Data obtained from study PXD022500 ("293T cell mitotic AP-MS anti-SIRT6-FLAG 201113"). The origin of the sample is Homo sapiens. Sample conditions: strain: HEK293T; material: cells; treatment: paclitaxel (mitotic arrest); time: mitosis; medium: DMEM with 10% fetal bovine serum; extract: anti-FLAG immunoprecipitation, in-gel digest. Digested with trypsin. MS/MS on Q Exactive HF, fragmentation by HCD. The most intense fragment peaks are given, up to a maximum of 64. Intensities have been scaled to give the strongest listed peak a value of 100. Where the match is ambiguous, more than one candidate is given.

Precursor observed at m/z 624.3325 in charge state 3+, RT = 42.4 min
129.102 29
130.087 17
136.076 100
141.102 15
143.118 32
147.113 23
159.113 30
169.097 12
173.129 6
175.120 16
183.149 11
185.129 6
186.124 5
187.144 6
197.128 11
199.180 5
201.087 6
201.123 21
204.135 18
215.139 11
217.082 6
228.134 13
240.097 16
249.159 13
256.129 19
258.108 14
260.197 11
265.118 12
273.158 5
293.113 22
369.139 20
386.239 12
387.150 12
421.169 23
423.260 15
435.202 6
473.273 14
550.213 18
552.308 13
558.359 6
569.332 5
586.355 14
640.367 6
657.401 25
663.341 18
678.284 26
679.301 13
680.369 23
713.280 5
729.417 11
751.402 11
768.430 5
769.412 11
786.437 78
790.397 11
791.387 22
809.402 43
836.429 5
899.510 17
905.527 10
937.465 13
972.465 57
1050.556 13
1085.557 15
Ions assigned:
- 147.11: y1 +K
- 260.20: y2 +I
- 423.26: y3 +Y
- 552.31: y4 +E
- 680.37: y5 +Q
- 809.40: y6 +E
- 972.47: y7 +Y
- 1085.56: y8 +I
- 273.16: b2 +(cam)-SK
- 386.24: b3 +L
- 473.27: b4 +S
- 586.36: b5 +L
- 657.40: b6 +A
- 786.44: b7 +E
- 899.51: b8 +I
- 129.10: y1-H2O
- 130.09: y1-NH3
- 663.34: y5-NH3
- 791.39: y6-H2O
- 256.13: b2-NH3
- 228.13: b4-H2O(2+)
- 569.33: b5-NH3
- 640.37: b6-NH3
- 768.43: b7-H2O
- 769.41: b7-NH3
- 558.36: a5
- 173.13: LS-CO internal
- 185.13: LA internal
- 201.09: AE internal
- 201.12: LS internal
- 240.10: EQ-H2O internal
- 258.11: EQ internal
- 265.12: YE-CO internal
- 293.11: YE internal
- 369.14: EQE-H2O internal
- 387.15: EQE internal
- 421.17: YEQ internal
- 550.21: YEQE internal
- 136.08: immonium Y
Potential peptides:
  (cam)-SKLSLAEIYEQEYIK | toss-up
  SK(cam)LSLAEIYEQEYIK | long shot